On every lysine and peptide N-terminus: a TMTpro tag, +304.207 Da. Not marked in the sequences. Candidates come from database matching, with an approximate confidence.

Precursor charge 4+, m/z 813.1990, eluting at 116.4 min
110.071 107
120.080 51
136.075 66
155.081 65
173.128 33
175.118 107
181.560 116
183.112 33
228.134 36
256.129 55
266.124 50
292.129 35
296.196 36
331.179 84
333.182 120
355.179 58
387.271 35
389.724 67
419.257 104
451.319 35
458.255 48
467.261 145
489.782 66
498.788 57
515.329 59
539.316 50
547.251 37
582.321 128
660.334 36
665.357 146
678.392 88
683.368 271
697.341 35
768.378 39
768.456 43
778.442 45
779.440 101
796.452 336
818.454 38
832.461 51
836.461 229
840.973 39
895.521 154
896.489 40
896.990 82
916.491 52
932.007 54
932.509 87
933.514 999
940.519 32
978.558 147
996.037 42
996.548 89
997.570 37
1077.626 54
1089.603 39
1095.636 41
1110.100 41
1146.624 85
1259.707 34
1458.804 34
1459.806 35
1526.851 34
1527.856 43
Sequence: NYTLVTVFGNLHQAQLGGVPGTYQLVR
ID confidence: 99%
PTMs: only the fixed ones
Formula: C142[13C]7H234N38[15N]2O41
Calculated monoisotopic mass: 3248.7631 Da
Backbone bonds with an ion: 20 of 26
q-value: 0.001
Source protein: Nuclear pore complex protein Nup93 (NUP93, Q8N1F7)
Residues: 268-294
Taxon: Homo sapiens
Order taken from the database: T6-V7, F8-L11, G18-V19, L25-V26
Identified fragments:
immonium H	110.071
immonium F	120.080
immonium Y	136.075
internal PG	155.081
y1	175.118
internal NL	228.134
internal PGT	256.129
internal HQ	266.124
internal YQ	292.129
y3	387.271
b1	419.257
y8-H2O++	458.255
y8++	467.261
y4	515.329
internal PGTYQ	547.251
b2	582.321
internal PGTYQL	660.334
b3-H2O	665.357
y5	678.392
b3	683.368
a4	768.456
b4-H2O	778.442
y6	779.440
b4	796.452
y7-H2O	818.454
b12++	832.461
y7	836.461
b5	895.521
b13++	896.489
b13++ iso1	896.990
y8-NH3	916.491
b14++	932.007
b14++ iso1	932.509
y8	933.514
b6-H2O	978.558
b15++	996.037
b7-H2O	1077.626
y10	1089.603
b7	1095.636
y11	1146.624
y12	1259.707
y14	1458.804
y14 iso1	1459.806
b11	1526.851
b11 iso1	1527.856

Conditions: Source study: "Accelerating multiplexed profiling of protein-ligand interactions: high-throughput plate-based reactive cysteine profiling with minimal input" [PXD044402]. Species: Homo sapiens. The study develops a plate-based, low-input, 18-plex TMT reactive cysteine profiling platform and uses it to screen electrophile libraries and covalent drugs for cysteine engagement in native human cell proteomes. Compound-treated lysates are labelled with a desthiobiotin iodoacetamide probe, multiplexed with TMT, enriched on streptavidin and analysed by LC-MS/MS. Recorded for this sample: strain: HEK293T; material: cell lysate; extract: DBIA-labelled cysteine peptides, streptavidin enrichment. Proteins were cut into peptides with trypsin. Measured on Orbitrap Eclipse (HCD).